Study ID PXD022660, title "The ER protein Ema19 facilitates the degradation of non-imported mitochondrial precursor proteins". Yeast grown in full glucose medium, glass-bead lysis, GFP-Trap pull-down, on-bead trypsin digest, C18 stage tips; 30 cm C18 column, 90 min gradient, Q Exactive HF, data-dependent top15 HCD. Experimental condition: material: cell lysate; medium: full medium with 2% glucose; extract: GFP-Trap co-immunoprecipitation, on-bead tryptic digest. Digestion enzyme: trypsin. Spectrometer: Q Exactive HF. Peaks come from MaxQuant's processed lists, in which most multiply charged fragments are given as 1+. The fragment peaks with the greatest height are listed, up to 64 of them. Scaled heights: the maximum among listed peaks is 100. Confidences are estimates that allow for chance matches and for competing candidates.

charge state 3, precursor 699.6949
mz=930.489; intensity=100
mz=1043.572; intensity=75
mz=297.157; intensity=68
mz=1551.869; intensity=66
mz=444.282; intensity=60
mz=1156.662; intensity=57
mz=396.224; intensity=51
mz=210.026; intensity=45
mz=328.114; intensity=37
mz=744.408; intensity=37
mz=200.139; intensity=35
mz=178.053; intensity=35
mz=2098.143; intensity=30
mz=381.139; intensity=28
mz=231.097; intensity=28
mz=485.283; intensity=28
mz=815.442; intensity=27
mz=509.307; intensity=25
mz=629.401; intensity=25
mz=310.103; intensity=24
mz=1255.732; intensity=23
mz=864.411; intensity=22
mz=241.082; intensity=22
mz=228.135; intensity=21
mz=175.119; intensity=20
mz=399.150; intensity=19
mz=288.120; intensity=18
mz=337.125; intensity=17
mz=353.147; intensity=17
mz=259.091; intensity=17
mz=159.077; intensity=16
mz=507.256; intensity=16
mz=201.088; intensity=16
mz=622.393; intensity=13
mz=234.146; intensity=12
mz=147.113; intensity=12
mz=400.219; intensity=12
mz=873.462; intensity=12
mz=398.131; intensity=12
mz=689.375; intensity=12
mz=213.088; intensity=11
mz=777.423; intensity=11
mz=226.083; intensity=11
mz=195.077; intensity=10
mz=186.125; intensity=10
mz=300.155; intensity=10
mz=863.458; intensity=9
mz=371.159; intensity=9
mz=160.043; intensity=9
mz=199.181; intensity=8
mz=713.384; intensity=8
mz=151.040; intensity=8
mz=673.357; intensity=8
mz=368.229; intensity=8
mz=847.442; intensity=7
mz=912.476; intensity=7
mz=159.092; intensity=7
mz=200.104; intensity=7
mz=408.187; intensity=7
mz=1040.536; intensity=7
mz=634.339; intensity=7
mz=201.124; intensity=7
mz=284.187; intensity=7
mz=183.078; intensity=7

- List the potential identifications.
  1. EESAEPAQVILGEDGKPLSK	very high

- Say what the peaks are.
  147.113 -> y1, 159.077 -> internal-SA, 183.078 -> internal-AE-H2O, 186.125 -> internal-GK, 200.104 -> internal-AQ, 200.139 -> internal-QV-CO, 201.088 -> internal-AE, 201.124 -> internal-LS, 228.135 -> internal-QV, 231.097 -> a2, 234.146 -> y2, 241.082 -> b2-H2O, 259.091 -> b2, 288.120 -> internal-ESA, 297.157 -> internal-PAQ, 300.155 -> internal-LGE, 328.114 -> b3-H2O, 396.224 -> internal-PAQV, 399.150 -> b4-H2O, 444.282 -> y4, 509.307 -> internal-PAQVI, 622.393 -> internal-PAQVIL, 629.401 -> y6, 873.462 -> y8, 912.476 -> y9-H2O, 930.489 -> y9, 1043.572 -> y10, 1156.662 -> y11, 1255.732 -> y12, 1551.869 -> y15

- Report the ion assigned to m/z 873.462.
  m/z 873.462 is y8: the last 8 residues (EDGKPLSK), charge 1+.